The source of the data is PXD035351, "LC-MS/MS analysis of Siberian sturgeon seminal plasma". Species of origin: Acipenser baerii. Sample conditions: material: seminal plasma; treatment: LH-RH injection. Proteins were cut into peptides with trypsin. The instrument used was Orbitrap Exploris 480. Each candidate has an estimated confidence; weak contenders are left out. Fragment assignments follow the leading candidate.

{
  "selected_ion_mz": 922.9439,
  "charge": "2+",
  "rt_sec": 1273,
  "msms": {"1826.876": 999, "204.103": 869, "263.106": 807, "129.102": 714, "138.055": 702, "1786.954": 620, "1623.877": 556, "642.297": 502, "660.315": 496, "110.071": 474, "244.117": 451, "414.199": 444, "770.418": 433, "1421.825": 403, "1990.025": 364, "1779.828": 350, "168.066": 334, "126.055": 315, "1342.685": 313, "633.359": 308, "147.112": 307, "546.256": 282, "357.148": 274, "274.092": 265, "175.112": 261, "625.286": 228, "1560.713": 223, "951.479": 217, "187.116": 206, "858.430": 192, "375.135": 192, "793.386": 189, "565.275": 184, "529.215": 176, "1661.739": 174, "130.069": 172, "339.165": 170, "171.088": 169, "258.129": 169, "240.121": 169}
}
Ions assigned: 147.112 y1 +K, 633.359 y6, 770.418 y7 +H, 1342.685 y12, 793.386 y14²⁺ +DQ, 375.135 b3 +QMD, 129.102 y1-H2O, 110.071 H immonium
Potential peptides:
1) QMDQTTQEIHSTLQGK, probability 0.90
PTMs: none
Chemical formula: C75H125N23O29S
Theoretical neutral mass: 1843.8734 Da
Cleavages seen: 6 of 15
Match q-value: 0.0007
Neutral mass: 1843.873 Da